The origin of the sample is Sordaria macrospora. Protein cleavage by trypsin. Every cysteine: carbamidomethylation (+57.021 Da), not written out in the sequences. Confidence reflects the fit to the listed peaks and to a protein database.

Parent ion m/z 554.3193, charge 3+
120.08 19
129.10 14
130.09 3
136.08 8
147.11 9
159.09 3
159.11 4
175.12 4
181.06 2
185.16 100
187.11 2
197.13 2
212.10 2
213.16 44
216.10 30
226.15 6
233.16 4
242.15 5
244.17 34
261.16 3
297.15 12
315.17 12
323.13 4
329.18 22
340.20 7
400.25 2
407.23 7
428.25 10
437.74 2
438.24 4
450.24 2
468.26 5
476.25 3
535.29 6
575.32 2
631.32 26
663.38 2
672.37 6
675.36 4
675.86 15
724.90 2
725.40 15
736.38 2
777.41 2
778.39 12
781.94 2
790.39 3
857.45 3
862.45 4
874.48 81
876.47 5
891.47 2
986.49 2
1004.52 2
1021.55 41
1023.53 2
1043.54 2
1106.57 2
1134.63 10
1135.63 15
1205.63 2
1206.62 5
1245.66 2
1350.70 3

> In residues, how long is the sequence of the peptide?
The peptide is 14 residues long.

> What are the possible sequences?
1. VLVSQLFPNKQYPK, probability 99%

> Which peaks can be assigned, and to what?
y1	147.11
y2	244.17
y3	407.23
y4	535.29
y5	663.38
y7	874.48
y7++	437.74
y8	1021.55
y9	1134.63
y11++	675.36
y12++	724.90
b2	213.16
y1-H2O	129.10
y1-NH3	130.09
y2-H2O	226.15
y7-NH3	857.45
y8-NH3	1004.52
y10-NH3	1245.66
a2	185.16
int(VS-CO)	159.11
int(VS)	187.11
int(PN)	212.10
int(SQ)	216.10
int(LF-CO)	233.16
int(QL)	242.15
int(LF)	261.16
int(VSQ-H2O)	297.15
int(VSQ)	315.17
int(SQL)	329.18
int(PNK)	340.20
int(LVSQ)	428.25
int(PNKQ)	468.26
int(SQLF)	476.25
int(PNKQY)	631.32
immonium Y	136.08